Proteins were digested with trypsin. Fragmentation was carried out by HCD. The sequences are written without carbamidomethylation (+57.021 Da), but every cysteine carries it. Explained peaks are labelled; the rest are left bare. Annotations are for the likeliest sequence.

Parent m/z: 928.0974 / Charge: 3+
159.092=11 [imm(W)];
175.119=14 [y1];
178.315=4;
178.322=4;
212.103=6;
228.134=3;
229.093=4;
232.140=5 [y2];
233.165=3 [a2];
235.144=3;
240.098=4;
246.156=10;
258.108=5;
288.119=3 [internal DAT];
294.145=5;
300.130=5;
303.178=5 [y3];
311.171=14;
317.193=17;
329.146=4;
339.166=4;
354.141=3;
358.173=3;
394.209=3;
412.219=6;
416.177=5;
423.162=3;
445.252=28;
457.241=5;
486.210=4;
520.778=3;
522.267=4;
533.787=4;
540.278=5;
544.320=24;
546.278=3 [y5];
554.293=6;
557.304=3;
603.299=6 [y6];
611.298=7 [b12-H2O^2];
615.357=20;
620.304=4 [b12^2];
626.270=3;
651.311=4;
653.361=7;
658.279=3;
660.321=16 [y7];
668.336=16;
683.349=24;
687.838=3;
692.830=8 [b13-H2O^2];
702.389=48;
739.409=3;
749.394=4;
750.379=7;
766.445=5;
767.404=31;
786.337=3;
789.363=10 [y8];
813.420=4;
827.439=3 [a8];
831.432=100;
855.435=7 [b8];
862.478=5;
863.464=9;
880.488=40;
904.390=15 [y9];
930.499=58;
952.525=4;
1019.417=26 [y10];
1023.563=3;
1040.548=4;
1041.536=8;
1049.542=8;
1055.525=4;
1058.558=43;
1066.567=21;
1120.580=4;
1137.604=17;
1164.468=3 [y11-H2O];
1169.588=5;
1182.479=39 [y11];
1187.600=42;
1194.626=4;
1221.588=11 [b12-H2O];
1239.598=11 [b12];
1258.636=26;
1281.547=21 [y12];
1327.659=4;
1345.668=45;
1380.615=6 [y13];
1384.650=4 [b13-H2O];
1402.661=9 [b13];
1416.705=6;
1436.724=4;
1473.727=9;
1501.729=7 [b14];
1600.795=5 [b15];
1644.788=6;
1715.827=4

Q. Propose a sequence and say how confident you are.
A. LFGELGHTPDATYVVYDDEGGGWAGR, firm, 99%
Likely also present: NPVTQQVLWAGNGASAEQVESAVQAAR [z=3] - 212.103 b2 | 246.156 y2 | 311.171 b3 | 317.193 y3 | 412.219 b4 | 445.252 y4 | 540.278 b5 | 544.320 y5 | 615.357 y6 | 668.336 b6 | 702.389 y7 | 767.404 b7 | 831.432 y8 | 880.488 b8 | 930.499 y9 | 1058.558 y10 | 1066.567 b9 | 1137.604 b10 | 1187.600 y11 | 1194.626 b11 | 1258.636 y12 | 1345.668 y13 | 1416.705 y14 | 1436.724 b14 | 1473.727 y15 | 1644.788 y17 | 1715.827 y18